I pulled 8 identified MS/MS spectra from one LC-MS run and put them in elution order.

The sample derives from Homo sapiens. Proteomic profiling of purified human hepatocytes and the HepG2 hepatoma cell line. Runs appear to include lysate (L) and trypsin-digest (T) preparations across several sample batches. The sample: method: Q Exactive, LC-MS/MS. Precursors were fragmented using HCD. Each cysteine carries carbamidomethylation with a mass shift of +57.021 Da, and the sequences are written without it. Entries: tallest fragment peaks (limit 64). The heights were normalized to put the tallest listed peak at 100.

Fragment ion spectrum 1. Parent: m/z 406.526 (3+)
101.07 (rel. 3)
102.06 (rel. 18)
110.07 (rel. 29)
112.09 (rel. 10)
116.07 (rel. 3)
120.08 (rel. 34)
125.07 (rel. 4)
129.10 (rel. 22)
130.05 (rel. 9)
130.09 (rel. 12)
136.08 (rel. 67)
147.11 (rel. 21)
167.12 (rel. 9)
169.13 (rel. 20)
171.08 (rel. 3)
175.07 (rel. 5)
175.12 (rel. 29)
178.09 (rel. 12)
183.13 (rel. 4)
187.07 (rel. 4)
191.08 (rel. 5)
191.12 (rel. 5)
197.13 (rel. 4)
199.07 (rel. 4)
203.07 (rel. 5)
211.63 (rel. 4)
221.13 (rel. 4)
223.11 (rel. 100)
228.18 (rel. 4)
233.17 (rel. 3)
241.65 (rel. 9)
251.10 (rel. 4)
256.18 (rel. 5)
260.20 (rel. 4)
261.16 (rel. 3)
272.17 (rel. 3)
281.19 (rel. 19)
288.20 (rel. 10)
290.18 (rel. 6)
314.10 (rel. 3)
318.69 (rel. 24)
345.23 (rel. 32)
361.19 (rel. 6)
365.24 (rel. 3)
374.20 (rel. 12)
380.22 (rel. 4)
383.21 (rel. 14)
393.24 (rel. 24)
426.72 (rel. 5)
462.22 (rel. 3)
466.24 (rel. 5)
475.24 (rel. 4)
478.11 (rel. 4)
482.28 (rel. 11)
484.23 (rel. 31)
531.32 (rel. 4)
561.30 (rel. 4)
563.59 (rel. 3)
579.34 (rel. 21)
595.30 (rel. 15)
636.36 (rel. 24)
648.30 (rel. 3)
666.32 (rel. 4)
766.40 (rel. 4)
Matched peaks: 223.11 a2, 136.08 Imm-Y, 345.23 y3, 484.23 y9^2, 175.12 y1, 110.07 Imm-H, 636.36 y6, 318.69 y6^2, 579.34 y5, 102.06 Imm-E, 383.21 y7^2, 374.20 y7-18^2, 482.28 y4, 112.09 Imm-R-17, 288.20 y2, 241.65 y4^2, 290.18 y5^2, 426.72 y8^2, 203.07 int(DS), 175.07 int(DS-28), 251.10 b2, 187.07 int(EG)
Proposed peptides: {"SYDSEGPHGLR": "very high"}
PTMs: none

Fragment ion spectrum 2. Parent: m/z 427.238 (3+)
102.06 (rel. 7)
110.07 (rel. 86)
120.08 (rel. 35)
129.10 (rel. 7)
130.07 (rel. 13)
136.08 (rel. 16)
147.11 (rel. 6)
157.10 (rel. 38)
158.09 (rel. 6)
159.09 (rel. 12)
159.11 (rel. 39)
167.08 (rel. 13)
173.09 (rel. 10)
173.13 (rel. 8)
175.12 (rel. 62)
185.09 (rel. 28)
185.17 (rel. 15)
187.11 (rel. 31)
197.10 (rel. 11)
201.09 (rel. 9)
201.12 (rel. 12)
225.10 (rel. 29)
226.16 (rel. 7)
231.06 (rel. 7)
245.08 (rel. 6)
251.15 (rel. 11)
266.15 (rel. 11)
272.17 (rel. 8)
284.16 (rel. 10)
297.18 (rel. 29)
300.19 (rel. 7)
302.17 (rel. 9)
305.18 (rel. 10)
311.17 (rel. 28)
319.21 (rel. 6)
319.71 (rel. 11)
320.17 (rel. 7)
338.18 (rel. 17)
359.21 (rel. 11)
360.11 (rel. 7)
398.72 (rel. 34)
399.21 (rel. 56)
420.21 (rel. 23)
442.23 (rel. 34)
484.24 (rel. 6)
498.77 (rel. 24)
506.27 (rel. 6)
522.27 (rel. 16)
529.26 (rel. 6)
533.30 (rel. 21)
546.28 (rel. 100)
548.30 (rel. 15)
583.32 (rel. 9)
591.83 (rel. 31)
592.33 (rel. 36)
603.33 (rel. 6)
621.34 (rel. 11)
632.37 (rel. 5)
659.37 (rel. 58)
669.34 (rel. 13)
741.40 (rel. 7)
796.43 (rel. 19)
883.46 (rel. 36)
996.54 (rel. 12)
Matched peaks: 546.28 y4, 110.07 Imm-H, 175.12 y1, 659.37 y5, 399.21 y3, 159.11 int(SV-28), 157.10 a2, 883.46 y7, 592.33 y10^2 iso1, 120.08 Imm-F, 442.23 y7^2, 398.72 y6^2, 591.83 y10^2, 187.11 int(SV), 225.10 int(SH), 185.09 b2, 311.17 b6^2, 498.77 y8^2, 796.43 y6, 338.18 int(ISH), 167.08 b2-18, 201.12 int(IS), 996.54 y8, 266.15 b3-18, 197.10 int(SH-28), 621.34 b6, 251.15 int(HL), 284.16 b3, 302.17 b6-18^2, 173.13 int(IS-28), 300.19 int(SVI), 320.17 int(ISH-18), 603.33 b6-18, 158.09 y1-17
Proposed peptides: {"PSVISHLFSHR": "very high"}
PTMs: none

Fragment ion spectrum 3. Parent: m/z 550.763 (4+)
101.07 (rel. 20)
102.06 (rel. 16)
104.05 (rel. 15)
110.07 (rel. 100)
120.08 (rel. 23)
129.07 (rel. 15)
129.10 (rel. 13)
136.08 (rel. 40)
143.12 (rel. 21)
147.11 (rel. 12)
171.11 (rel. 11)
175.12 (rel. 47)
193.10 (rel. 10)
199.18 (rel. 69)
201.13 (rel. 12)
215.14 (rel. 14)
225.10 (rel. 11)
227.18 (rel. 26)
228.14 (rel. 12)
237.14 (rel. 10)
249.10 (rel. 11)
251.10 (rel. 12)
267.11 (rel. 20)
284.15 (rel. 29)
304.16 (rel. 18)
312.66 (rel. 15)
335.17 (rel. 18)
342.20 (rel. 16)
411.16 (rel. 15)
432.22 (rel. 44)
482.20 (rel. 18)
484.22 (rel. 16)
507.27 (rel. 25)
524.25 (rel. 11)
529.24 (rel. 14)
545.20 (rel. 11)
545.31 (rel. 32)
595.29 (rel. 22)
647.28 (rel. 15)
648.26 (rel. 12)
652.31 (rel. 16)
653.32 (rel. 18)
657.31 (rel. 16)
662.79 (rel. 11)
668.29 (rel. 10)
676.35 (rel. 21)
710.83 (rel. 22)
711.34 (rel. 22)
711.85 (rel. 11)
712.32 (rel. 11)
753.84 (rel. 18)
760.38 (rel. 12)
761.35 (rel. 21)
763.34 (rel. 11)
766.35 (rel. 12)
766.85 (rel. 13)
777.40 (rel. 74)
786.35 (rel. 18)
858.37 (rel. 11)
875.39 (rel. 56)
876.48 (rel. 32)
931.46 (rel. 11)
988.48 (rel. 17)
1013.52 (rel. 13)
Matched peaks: 110.07 Imm-H, 777.40 y6, 175.12 y1, 432.22 y3, 136.08 Imm-Y, 545.31 y4, 876.48 y7, 507.27 y8^2, 711.34 y11^2 iso1, 710.83 y11^2, 595.29 b6, 143.12 int(LG-28), 676.35 y5, 101.07 a2, 267.11 int(HE), 653.32 y10^2, 304.16 y2, 753.84 b14-18^2, 482.20 b5, 652.31 b7, 102.06 Imm-E, 104.05 Imm-M, 411.16 int(GSHE), 129.07 b2, 529.24 int(YEHV), 766.85 y12-17^2 iso1, 1013.52 y8, 201.13 int(VT), 766.35 y12-17^2, 760.38 y6-17, 662.79 b12^2, 225.10 int(SH), 545.20 int(DYEH), 712.32 b13^2, 763.34 b8-17, 171.11 int(LG), 249.10 int(HE-18), 237.14 int(HV)
Proposed peptides: {"AGSHELGQDYEHVTMLQER": "very high"}
PTMs: none

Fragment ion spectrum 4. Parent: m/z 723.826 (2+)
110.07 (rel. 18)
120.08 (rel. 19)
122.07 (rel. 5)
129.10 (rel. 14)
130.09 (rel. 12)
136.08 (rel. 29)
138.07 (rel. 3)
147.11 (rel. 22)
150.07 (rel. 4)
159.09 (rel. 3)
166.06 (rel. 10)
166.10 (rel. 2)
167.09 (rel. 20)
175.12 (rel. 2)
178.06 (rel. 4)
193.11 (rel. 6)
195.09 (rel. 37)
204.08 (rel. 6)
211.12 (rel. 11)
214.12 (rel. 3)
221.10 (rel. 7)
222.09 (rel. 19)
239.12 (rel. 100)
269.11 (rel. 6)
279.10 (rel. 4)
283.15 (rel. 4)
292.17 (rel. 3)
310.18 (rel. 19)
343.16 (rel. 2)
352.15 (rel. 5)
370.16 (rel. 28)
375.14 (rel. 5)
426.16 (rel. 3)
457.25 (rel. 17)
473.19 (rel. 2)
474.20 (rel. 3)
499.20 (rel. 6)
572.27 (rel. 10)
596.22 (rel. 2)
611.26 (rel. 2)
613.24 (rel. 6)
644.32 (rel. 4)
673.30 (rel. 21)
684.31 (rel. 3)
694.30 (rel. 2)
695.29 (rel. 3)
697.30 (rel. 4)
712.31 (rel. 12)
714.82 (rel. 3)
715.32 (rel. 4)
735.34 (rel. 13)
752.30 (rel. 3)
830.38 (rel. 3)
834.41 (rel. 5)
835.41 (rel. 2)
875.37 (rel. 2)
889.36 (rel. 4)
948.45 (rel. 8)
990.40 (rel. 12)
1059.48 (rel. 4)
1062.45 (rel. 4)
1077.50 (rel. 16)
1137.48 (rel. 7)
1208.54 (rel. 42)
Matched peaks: 239.12 b2, 1208.54 y9, 136.08 Imm-Y, 370.16 b3, 147.11 y1, 673.30 y10^2, 120.08 Imm-F, 310.18 y2, 110.07 Imm-H, 457.25 y3, 1077.50 y8, 129.10 y1-18, 735.34 y5, 712.31 b6, 130.09 y1-17, 990.40 b8, 211.12 a2, 572.27 y4, 948.45 y7, 221.10 b2-18, 1137.48 b9, 613.24 b5, 499.20 b4, 269.11 int(HM), 352.15 b3-18, 375.14 int(MEN), 834.41 y6, 279.10 int(YD), 715.32 precursor-17^2, 1059.48 y8-18, 474.20 int(MENV), 292.17 y2-18, 695.29 b6-17, 714.82 precursor-18^2, 214.12 int(NV), 875.37 b7, 596.22 b5-17, 343.16 int(ENV), 694.30 b6-18
Proposed peptides: {"THMENVYDFYK": "very high"}
PTMs: none

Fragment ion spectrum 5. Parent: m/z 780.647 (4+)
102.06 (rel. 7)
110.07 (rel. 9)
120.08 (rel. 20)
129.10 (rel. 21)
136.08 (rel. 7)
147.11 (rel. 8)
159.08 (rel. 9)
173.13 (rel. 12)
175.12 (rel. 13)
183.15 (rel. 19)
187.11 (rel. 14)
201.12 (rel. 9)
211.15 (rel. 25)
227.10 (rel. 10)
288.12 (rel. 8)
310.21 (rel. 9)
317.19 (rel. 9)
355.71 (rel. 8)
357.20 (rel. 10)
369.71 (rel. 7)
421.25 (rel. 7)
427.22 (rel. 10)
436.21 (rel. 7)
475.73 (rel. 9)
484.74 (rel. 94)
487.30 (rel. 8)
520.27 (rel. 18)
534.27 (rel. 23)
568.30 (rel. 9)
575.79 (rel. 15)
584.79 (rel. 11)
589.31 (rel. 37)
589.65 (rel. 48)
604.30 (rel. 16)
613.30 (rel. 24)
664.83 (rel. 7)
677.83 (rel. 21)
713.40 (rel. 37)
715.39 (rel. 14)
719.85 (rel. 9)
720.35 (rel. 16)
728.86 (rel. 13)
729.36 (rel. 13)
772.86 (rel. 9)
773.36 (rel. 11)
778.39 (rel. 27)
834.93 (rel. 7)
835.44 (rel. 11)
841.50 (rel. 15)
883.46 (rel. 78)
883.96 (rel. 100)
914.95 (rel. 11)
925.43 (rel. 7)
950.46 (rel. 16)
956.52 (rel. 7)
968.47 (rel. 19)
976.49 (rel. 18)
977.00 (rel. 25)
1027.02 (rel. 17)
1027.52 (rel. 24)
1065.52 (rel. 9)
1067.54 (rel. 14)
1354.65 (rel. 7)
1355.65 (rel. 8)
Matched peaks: 883.96 y16^2 iso1, 484.74 b9^2, 883.46 y16^2, 589.65 y16^3 iso1, 713.40 y7, 589.31 y16^3, 778.39 y14^2, 977.00 y18^2 iso1, 211.15 int(PL), 613.30 b12^2, 1027.52 y19^2 iso1, 534.27 b10^2, 677.83 b13^2, 968.47 b9, 183.15 int(PL-28), 976.49 y18^2, 1027.02 y19^2, 720.35 y13-17^2, 950.46 b9-18, 604.30 b12-18^2, 841.50 y8, 575.79 b11-18^2, 1067.54 b10, 729.36 y13^2 iso1, 175.12 y1, 728.86 y13^2, 173.13 int(VT-28), 835.44 b8-18, 584.79 b11^2, 427.22 b8^2, 357.20 y7^2, 227.10 int(EP), 110.07 Imm-H, 159.08 int(TG), 568.30 b5, 310.21 int(PLV), 317.19 y3, 719.85 y13-18^2, 475.73 b9-18^2, 201.12 int(VT), 288.12 int(TGE), 1355.65 b13 iso1, 487.30 y5, 102.06 Imm-E, 1354.65 b13, 664.83 y12^2, 834.93 y15^2, 956.52 y9, 369.71 b7^2, 421.25 y8^2
Proposed peptides: {"PPHVHGIDDVTGEPLVQQEDDKPEAVAAR": "very high"}
PTMs: none

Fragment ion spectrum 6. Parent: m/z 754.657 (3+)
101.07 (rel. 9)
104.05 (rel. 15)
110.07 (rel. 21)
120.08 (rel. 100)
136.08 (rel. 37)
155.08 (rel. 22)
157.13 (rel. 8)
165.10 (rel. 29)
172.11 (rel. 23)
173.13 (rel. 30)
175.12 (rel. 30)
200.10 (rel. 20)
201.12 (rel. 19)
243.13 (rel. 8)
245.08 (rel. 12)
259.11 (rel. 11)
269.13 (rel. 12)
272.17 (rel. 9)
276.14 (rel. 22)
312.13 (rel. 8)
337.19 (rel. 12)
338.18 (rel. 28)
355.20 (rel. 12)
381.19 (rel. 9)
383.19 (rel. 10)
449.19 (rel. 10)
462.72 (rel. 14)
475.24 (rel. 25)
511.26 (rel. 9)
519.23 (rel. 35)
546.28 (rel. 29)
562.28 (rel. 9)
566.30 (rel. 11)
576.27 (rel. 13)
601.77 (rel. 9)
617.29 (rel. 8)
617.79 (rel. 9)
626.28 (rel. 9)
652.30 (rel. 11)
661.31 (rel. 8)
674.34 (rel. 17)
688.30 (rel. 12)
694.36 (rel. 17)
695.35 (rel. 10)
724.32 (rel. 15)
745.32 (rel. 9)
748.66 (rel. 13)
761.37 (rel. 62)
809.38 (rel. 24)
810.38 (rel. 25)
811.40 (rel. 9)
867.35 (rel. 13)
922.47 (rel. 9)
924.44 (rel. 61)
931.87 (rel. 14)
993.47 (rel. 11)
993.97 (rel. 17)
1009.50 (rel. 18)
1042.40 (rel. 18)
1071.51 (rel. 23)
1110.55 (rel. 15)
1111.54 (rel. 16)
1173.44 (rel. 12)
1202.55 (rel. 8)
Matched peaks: 120.08 Imm-F, 761.37 y6, 924.44 y7, 136.08 Imm-Y, 173.13 int(SL-28), 175.12 y1, 546.28 y4, 338.18 y2, 475.24 y3, 1071.51 y8, 172.11 a2, 110.07 Imm-H, 200.10 b2, 201.12 int(SL), 1042.40 b10-18, 674.34 y5, 104.05 Imm-M, 931.87 y15^2, 462.72 y7^2, 748.66 precursor-18^3, 867.35 y14^2, 245.08 int(ED), 269.13 b3-18, 1173.44 b11-18, 383.19 b4-17, 626.28 b6-18, 381.19 y6^2, 511.26 b5-18, 101.07 a1, 745.32 y12^2, 601.77 y9^2, 243.13 int(LE), 1202.55 y9
Proposed peptides: {"QASLEDEN[+0.9840]GDMFYSQAHYR": "very high"}
PTMs: deamidation on N8

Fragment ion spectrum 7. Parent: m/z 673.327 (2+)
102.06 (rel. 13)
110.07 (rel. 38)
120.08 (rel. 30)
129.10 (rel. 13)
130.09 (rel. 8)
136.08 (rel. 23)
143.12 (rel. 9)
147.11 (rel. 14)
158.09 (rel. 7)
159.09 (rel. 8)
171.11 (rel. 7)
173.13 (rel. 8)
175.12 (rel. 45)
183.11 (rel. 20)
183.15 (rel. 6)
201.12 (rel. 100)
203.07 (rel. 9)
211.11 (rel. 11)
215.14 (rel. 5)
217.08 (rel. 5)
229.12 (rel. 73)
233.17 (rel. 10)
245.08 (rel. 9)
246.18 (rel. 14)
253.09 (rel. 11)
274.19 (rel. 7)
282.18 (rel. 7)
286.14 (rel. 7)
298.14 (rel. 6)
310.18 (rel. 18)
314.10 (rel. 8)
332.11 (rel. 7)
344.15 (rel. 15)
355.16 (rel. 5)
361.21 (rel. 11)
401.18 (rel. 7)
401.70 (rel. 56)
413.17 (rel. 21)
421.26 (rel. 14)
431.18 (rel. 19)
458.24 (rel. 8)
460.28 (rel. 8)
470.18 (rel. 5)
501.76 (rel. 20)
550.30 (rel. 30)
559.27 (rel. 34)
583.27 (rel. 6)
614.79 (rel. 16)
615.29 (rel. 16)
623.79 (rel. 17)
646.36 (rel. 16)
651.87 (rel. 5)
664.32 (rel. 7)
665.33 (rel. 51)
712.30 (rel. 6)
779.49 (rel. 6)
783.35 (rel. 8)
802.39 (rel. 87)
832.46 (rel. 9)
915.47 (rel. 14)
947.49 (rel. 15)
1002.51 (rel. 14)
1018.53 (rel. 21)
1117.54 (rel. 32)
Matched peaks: 201.12 a2, 802.39 y6, 229.12 b2, 401.70 y6^2, 665.33 y5, 175.12 y1, 110.07 Imm-H, 559.27 y9^2, 1117.54 y9, 550.30 y4, 120.08 Imm-F, 413.17 b4-18, 501.76 y8^2, 431.18 b4, 623.79 y10^2, 615.29 y10-18^2 iso1, 614.79 y10-18^2, 344.15 b3, 421.26 y3, 915.47 y7, 1002.51 y8, 102.06 Imm-E, 253.09 int(HD), 211.11 b2-18, 245.08 int(ED), 203.07 int(DS), 458.24 y7^2, 314.10 int(EDS-18), 274.19 y2, 664.32 precursor-18^2, 158.09 y1-17, 332.11 int(EDS), 217.08 int(ED-28)
Proposed peptides: {"VEDSIHDEFVR": "very high"}
PTMs: none

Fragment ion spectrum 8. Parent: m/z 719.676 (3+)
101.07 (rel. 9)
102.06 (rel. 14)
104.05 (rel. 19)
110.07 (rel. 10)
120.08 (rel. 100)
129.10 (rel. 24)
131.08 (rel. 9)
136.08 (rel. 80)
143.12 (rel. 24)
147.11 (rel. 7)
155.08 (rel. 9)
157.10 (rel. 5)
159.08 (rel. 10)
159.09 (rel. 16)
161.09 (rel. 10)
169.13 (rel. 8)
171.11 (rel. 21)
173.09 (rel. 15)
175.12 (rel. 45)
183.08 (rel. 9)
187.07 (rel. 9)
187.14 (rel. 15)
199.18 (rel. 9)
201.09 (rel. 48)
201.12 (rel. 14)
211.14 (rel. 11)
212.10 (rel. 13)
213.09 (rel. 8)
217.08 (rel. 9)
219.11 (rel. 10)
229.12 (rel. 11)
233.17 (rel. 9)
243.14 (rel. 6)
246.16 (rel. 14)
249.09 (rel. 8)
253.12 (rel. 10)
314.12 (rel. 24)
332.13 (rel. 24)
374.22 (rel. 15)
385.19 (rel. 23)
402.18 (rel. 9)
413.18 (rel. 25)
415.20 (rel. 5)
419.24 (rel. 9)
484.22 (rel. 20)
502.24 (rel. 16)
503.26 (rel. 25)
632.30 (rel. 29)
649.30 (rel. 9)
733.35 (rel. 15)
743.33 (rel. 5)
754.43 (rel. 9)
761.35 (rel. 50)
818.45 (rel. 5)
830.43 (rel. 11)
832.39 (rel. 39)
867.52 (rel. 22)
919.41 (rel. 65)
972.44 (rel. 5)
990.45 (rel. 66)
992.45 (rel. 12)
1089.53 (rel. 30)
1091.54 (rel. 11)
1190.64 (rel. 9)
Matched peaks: 120.08 Imm-F, 990.45 y9, 919.41 y8, 761.35 y6, 201.09 b2, 175.12 y1, 832.39 y7, 1089.53 y10, 632.30 y5, 413.18 b4-18, 503.26 y4, 314.12 b3-18, 332.13 b3, 143.12 int(VA-28), 171.11 int(VA), 484.22 b5-18, 104.05 Imm-M, 502.24 b5, 173.09 a2, 374.22 y3, 246.16 y2, 102.06 a1, 219.11 int(AF), 159.08 int(SA), 649.30 b6, 183.08 b2-18, 101.07 Imm-Q, 131.08 int(SA-28), 743.33 y6-18, 972.44 y9-18
Proposed peptides: {"EAMVAFFNSAVASAEEEQAR": "high"}
PTMs: none